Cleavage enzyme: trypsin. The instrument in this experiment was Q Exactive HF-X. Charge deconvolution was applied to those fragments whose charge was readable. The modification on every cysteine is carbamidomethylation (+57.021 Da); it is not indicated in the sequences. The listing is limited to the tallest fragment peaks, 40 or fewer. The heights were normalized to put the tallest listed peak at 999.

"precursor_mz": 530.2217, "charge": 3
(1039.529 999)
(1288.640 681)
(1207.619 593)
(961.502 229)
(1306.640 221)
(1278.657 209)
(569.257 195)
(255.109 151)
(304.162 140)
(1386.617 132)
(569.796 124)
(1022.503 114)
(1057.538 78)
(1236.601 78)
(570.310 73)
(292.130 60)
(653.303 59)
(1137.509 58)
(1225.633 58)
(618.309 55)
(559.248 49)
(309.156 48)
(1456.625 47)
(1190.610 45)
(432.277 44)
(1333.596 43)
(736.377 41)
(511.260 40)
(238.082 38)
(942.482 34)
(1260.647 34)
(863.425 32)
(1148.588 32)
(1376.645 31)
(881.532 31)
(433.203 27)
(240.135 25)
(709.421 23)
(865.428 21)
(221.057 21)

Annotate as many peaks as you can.
y2 +ER: 304.162
y3 +E: 433.203
y9: 1137.509
y9^2: 569.257
y5-H3PO4: 559.248
y8-H3PO4: 942.482
y9-H3PO4: 1039.529
y10-H3PO4^2: 569.796
y11-H3PO4^2: 653.303
y12-H3PO4: 1376.645
y12-H2O: 1456.625
b3-H3PO4: 255.109

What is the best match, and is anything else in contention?
NAS[Phospho]VPNLRGS[Phospho]EER - 0.99

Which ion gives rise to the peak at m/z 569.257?
The peak at m/z 569.257 is y9^2: the last 9 residues (PNLRGSEER), charge 2+.

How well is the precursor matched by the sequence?
Calculated m/z 530.2221 implies an error of -0.7 ppm.

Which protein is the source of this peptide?
Mitochondrial fission regulator 1-like (MTFR1L, Q9H019), residues 101 to 113.